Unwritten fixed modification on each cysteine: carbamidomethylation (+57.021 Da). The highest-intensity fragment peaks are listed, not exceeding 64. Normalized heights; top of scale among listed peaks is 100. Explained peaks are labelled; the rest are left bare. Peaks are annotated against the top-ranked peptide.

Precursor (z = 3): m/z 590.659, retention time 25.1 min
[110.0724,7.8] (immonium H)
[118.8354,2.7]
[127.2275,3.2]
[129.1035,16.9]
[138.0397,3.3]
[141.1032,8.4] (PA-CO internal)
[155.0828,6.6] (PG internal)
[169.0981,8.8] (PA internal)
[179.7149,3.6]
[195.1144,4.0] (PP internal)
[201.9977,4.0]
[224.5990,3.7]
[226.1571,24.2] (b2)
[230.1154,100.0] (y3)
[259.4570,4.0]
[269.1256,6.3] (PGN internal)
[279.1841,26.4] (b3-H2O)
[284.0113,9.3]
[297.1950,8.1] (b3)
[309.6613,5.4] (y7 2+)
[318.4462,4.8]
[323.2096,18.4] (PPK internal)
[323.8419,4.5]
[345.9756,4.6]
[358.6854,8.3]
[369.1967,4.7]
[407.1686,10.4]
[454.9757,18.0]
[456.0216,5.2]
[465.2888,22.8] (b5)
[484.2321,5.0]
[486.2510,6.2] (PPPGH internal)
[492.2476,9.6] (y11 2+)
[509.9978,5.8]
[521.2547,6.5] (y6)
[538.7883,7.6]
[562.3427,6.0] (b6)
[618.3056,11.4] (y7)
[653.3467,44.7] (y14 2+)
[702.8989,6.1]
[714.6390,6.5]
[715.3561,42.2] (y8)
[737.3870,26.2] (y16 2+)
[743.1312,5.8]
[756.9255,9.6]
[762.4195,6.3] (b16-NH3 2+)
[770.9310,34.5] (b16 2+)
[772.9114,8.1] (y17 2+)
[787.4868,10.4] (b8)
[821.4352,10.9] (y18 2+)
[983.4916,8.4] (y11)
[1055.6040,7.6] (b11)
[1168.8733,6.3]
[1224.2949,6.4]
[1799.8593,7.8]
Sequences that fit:
1. KPAPAPPKPGNPPPGHPGG (99%)
Mods: none; Chemical formula: C81H124N24O21; Explained intensity: 73%; Source protein: Rho GTPase-activating protein 17 (ARHGAP17, Q68EM7); Observed mass: 1768.955 Da

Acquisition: The sample was sourced from Homo sapiens. The spectra were recorded with HCD fragmentation.